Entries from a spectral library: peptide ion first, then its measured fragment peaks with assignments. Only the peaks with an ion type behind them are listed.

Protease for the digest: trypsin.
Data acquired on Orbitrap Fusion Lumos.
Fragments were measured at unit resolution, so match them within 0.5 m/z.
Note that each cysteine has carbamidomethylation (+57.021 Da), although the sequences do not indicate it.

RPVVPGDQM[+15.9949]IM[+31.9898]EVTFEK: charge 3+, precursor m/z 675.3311
120.25|10.1(imm F) 129.14|25.3(a1 or y1-H2O) 147.12|29.1(y1) 258.18|12.4(y2-H2O) 276.18|15.8(y2) 423.30|22.0(y3)
424.31|26.7(a4) 452.33|100.0(b4) 458.20|13.6(y7++) 498.82|29.1(b9++) 524.37|29.2(y4) 606.33|16.9(b6 or y5-NH3)
623.42|19.1(y5) 721.45|54.8(b7) 752.41|16.0(y6) 849.48|32.3(b8) 915.40|43.3(y7) 996.48|10.9(b9)
1028.57|23.8(y8)
Certainty: very likely